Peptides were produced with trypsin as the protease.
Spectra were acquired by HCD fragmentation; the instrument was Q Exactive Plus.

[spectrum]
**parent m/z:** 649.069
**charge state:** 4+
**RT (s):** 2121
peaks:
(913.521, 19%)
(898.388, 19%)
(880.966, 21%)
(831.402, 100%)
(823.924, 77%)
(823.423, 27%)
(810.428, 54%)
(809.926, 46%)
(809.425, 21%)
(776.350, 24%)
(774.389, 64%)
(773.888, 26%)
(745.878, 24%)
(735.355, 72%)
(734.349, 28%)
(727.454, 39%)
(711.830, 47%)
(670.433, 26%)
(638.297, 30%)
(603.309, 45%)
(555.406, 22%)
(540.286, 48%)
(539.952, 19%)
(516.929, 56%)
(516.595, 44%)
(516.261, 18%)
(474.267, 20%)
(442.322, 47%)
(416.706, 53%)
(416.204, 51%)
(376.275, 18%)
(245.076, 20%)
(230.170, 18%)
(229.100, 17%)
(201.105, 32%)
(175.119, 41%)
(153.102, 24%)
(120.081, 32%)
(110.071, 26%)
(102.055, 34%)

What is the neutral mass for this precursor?
2592.247 Da, which is the difference m/z − 1.00728 multiplied by 4.

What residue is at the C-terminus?
The residue is arginine (R).

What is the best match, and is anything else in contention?
  [+229.1629]-IVLDGADEEFGDRPDPYYHR, probability 99%

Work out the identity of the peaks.
y1 +R 175.119
y5 735.355
y11²⁺ 711.830
y12²⁺ +E 776.350
y14²⁺ +DE 898.388
b2 +[+229.1629]-IV 442.322
b3 +L 555.406
b4 +D 670.433
b5 +G 727.454
b7 +AD 913.521
imm(E) 102.055
imm(H) 110.071
imm(F) 120.081
tag ion 230.170
Probable co-eluting peptide: [+229.1629]-VLEEGEIHTHDGVIPMEEVAR/4 at m/z 648.09, with y4 474.267, y5 603.309, y6 734.349, y7 831.402